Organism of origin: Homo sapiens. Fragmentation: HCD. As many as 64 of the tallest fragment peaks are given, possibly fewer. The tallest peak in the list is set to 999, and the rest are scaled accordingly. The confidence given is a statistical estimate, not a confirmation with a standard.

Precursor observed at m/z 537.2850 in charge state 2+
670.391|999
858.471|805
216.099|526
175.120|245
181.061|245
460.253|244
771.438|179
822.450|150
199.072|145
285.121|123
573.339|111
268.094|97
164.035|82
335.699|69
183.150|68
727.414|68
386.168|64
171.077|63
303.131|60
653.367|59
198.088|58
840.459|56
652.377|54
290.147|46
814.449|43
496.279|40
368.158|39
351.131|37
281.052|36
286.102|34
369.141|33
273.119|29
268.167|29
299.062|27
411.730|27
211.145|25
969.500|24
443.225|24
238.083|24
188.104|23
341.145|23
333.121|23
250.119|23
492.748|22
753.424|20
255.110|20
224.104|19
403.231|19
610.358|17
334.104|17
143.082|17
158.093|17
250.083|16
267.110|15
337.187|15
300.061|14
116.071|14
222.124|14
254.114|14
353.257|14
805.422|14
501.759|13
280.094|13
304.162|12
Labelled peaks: y(6) at 670.391; y(8) at 858.471; b(2) at 216.099; y(1) at 175.120; y(4) at 460.253; y(7) at 771.438; b(2)-NH3 at 199.072; b(3)-H2O at 285.121; y(5) at 573.339; y(6)++ at 335.699; int(PI-CO) at 183.150; b(4)-H2O at 386.168; b(3) at 303.131; y(6)-NH3 at 653.367; b(2)-H2O at 198.088; y(8)-H2O at 840.459; y(6)-H2O at 652.377; y(2) at 290.147; int(PIGLD) at 496.279; b(3)-NH3 at 286.102; y(2)-NH3 at 273.119; int(PIG) at 268.167; int(PI) at 211.145; y(9)-NH3 at 969.500; y(4)-NH3 at 443.225; a(2) at 188.104; y(7)-H2O at 753.424; y(3) at 403.231; y(1)-NH3 at 158.093
Best match: SQSTPIGLDR
How sure: secure
Other contenders: none in contention
Modifications: none
Calculated monoisotopic mass: 1072.5513 Da
Precursor error: +3.9 ppm
Bonds covered: 8 of 9
Observed mass: 1072.555 Da